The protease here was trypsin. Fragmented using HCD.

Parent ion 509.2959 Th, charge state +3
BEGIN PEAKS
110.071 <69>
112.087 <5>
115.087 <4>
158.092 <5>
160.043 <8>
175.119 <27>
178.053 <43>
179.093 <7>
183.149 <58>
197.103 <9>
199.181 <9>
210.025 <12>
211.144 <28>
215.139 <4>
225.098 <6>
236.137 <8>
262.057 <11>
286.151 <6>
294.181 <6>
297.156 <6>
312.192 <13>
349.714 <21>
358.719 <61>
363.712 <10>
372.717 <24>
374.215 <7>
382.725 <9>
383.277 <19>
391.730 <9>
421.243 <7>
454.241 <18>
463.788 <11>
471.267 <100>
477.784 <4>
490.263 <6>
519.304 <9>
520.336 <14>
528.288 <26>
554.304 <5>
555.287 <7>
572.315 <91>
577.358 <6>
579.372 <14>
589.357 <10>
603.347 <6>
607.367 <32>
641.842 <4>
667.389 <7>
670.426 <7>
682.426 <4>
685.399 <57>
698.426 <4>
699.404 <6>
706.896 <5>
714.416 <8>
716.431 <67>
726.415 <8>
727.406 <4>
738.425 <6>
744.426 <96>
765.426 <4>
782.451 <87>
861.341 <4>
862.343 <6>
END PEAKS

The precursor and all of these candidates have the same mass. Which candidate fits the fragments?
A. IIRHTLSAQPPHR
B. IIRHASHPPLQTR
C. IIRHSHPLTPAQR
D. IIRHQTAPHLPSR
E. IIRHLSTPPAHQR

Option C, IIRHSHPLTPAQR.

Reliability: 0.99
Peak labels:
110.071 imm(H)
112.087 imm(R-17)
158.092 y1-17
175.119 y1
183.149 PL-28 internal
197.103 HS-28 internal
199.181 a2
211.144 PL internal
215.139 LT internal
225.098 HS internal
236.137 y4^2
286.151 y2-17
294.181 PLT-18 internal
297.156 PAQ internal
312.192 PLT internal
363.712 b6-18^2
372.717 b6^2
374.215 y3
382.725 y7-18^2
383.277 b3
391.730 y7^2
421.243 b7^2
454.241 y4-17
471.267 y4
477.784 b8^2
519.304 b9-18^2
520.336 b4
554.304 y5-18
555.287 y5-17
572.315 y5
579.372 a5
589.357 b5-18
603.347 b11-18^2
607.367 b5
641.842 y11-17^2
667.389 y6-18
685.399 y6
706.896 y12^2
716.431 a6
726.415 b6-18
727.406 b6-17
744.426 b6
765.426 y7-17
782.451 y7